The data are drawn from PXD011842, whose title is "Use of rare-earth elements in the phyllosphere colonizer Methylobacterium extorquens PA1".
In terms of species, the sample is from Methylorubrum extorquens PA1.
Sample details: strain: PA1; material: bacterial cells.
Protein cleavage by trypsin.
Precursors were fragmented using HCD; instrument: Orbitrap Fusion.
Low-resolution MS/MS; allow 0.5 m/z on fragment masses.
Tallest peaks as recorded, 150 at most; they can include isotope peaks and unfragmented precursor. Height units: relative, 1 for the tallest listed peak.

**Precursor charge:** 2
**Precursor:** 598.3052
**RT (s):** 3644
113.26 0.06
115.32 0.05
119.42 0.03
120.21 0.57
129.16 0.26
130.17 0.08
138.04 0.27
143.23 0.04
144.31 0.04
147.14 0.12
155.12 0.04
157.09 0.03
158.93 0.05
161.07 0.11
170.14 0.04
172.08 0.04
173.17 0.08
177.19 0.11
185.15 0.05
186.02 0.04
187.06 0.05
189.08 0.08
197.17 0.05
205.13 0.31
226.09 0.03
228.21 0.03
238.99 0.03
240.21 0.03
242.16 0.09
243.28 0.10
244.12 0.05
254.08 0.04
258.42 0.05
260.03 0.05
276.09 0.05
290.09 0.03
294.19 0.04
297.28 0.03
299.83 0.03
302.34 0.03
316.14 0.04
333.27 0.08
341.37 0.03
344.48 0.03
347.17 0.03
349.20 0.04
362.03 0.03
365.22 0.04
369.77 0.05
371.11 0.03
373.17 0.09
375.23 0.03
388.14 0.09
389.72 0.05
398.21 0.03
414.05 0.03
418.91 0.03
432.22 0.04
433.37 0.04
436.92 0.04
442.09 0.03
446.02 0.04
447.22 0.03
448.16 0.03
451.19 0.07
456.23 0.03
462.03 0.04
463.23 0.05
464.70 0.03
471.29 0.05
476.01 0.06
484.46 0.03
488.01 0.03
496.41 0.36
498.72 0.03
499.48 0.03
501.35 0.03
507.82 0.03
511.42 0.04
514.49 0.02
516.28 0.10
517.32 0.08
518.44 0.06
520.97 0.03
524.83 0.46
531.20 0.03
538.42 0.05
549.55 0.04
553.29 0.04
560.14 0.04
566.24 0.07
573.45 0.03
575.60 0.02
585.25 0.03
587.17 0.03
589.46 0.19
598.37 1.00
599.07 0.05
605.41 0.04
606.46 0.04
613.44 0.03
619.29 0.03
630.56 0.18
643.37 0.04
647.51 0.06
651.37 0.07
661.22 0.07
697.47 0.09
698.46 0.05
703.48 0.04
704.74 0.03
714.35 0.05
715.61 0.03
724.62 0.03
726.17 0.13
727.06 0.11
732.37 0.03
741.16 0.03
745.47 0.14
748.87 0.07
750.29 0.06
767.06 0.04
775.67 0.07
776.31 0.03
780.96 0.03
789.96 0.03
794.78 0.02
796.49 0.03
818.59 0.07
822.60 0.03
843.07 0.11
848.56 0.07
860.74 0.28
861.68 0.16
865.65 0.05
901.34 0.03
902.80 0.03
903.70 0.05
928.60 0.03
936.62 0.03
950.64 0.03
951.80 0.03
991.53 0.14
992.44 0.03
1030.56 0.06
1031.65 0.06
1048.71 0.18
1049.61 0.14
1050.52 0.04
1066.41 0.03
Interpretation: FGMDDLEKLK
Reliability: confident
Close rivals: none close
Calculated monoisotopic mass: 1194.5955 Da
Bonds covered: 7 of 9
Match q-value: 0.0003
Neutral mass: 1194.596 Da
Stretches of unproven order: L6-K8
Peak labels: y1-H2O 129.16; y1 147.14; a2 177.19; b2-H2O 187.06; b2 205.13; y2-H2O 242.16; y2-NH3 243.28; b4 451.19; y8(2+) 496.41; y9(2+) 524.83; b5 566.24; precursor-H2O(2+) 589.46; y5 630.56; y6 745.47; y7 860.74; y7 13C 861.68; b8 936.62; y8 991.53; y8 13C 992.44; y9-H2O 1030.56; y9 1048.71